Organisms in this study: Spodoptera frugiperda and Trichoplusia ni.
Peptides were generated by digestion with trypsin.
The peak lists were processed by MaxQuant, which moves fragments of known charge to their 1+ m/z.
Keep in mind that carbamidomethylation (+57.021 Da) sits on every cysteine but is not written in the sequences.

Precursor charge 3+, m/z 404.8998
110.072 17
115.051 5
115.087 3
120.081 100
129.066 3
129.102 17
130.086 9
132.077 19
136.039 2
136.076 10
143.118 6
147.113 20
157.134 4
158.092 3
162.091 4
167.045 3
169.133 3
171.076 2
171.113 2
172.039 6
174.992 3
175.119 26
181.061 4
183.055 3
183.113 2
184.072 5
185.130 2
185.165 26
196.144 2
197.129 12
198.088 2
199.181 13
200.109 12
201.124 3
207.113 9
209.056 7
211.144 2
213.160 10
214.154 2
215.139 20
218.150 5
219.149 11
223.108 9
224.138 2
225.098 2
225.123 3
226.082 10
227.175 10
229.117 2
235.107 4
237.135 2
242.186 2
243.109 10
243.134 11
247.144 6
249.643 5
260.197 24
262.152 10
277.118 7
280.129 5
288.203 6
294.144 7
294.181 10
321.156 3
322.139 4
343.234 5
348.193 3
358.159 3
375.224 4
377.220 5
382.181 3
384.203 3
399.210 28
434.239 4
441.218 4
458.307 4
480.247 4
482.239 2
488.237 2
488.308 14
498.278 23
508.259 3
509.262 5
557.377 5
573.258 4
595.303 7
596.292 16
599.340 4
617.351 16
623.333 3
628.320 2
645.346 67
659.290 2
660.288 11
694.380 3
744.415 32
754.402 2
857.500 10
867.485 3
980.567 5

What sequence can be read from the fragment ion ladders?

The precursor ion (m/z 404.8998, charge 3+) has a neutral mass of 1211.678 Da.

y series, C-terminal end first, starting from the mass of water plus a proton (19.018):
y1 175.119: +156.101 = R
y2 262.152: +87.033 = S
y3 399.210: +137.058 = H
y4 498.278: +99.068 = V
y5 645.346: +147.068 = F
y6 744.415: +99.069 = V
y7 857.500: +113.085 = L/I
From the last y ion to the intact peptide (MH+): 355.18 = an unresolved gap

That gives (355.18 Da)LVFVHSR; these steps do not settle the rest. Each L may be isoleucine.

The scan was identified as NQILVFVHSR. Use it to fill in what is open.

NQI weighs 355.186, for the gap of 355.18.
Its calculated mass is 1211.677 Da, and the precursor gives 1211.678.

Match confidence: confident
Peak assignments: 110.072 -> Imm-H, 120.081 -> Imm-F, 158.092 -> y1-NH3, 175.119 -> y1, 185.165 -> internal LV-CO, 199.181 -> internal IL-CO, 200.109 -> y3^2, 213.160 -> internal LV, 219.149 -> internal VF-CO, 225.098 -> b2-H2O, 226.082 -> b2-NH3, 227.175 -> internal IL, 237.135 -> internal VH, 243.109 -> b2, 247.144 -> internal VF, 249.643 -> y4^2, 262.152 -> y2, 382.181 -> y3-NH3, 384.203 -> internal FVH, 399.210 -> y3, 498.278 -> y4, 628.320 -> y5-NH3, 645.346 -> y5, 744.415 -> y6, 857.500 -> y7